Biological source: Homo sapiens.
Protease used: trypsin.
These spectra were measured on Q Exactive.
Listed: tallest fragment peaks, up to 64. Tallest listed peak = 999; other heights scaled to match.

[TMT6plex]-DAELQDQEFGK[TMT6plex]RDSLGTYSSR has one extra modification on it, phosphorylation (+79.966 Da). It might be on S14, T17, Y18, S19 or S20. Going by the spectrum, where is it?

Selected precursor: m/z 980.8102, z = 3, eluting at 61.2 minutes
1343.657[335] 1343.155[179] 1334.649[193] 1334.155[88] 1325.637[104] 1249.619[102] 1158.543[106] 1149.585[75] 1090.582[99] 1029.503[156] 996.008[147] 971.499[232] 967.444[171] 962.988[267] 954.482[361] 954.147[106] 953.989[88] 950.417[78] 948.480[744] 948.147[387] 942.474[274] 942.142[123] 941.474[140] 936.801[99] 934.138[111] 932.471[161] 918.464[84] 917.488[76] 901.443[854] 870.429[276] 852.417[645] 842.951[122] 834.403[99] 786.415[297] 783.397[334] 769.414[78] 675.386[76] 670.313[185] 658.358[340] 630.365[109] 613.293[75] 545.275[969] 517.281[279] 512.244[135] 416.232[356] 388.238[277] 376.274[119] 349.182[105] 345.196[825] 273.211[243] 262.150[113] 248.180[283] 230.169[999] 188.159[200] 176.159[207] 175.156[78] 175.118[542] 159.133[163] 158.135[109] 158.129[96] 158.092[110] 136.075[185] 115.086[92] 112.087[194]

There is a fit between y5 at 613.293, y6 at 670.313 and y7 at 783.397 and S14, and none between y5 at 613.293, y6 at 670.313 and y7 at 783.397 and T17. What is seen for y4 at 512.244, y6 at 670.313 and y7 at 783.397 fits S14 and does not fit Y18. The evidence from y4 at 512.244, y6 at 670.313 and y7 at 783.397 fits S14 and not S19. Assigned site S14: [TMT6plex]-DAELQDQEFGK[TMT6plex]RDS[Phospho]LGTYSSR.

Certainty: 99%
Peaks accounted for: 175.118 is y1, 262.150 is y2, 349.182 is y3, 512.244 is y4, 613.293 is y5, 670.313 is y6, 783.397 is y7, 345.196 is b1, 416.232 is b2, 545.275 is b3, 658.358 is b4, 786.415 is b5, 901.443 is b6, 1029.503 is b7, 1158.543 is b8, 996.008 is b13^2, 158.092 is y1-17, 852.417 is y8-98, 967.444 is y9-98, 769.414 is y12-98^2, 842.951 is y13-98^2, 971.499 is y15-98^2, 1149.585 is y18-98^2, 1249.619 is y20-98^2, 388.238 is a2, 517.281 is a3, 630.365 is a4, 948.147 is prec-98^3, 112.087 is immonium R-17, 136.075 is immonium Y, 230.169 is tag ion, 948.480 is prec-98^3 isotope